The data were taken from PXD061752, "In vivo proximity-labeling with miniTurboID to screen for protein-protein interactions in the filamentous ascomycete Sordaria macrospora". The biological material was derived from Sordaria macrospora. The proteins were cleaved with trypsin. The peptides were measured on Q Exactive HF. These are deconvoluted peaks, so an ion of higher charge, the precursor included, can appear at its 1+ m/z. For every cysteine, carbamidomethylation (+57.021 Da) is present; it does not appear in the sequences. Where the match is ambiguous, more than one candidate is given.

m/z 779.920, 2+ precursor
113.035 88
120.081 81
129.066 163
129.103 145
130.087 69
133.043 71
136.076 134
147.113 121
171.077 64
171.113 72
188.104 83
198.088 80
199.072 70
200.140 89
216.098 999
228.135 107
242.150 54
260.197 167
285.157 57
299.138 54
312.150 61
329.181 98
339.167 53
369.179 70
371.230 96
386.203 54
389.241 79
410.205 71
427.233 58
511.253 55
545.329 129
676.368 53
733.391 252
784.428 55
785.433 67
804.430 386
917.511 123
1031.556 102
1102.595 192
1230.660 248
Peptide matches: {"TNLGAANIAGMGVELK": 0.99}
Formula: C66H115N19O22S
Calculated mass: 1557.8185 Da
Cleavages seen: 13 of 15
Taxon: Sordaria macrospora
Order not shown by the fragments: T1-N2, G12-V13
Fragment annotation: b2 216.098, y8 804.430, y7 733.391, y13 1230.660, y11 1102.595, y2 260.197, int(GA) 129.066, y1-H2O 129.103, y5 545.329, y9 917.511, y1 147.113, int(NL) 228.135, y10 1031.556, b3 329.181, y3-H2O 371.230, int(NL-CO) 200.140, a2 188.104, b2-H2O 198.088, y3 389.241, int(LG) 171.113, b2-NH3 199.072, b4-NH3 369.179, y1-NH3 130.087, int(NLG) 285.157, b6-NH3 511.253, int(LGA) 242.150, b4 386.203, y6 676.368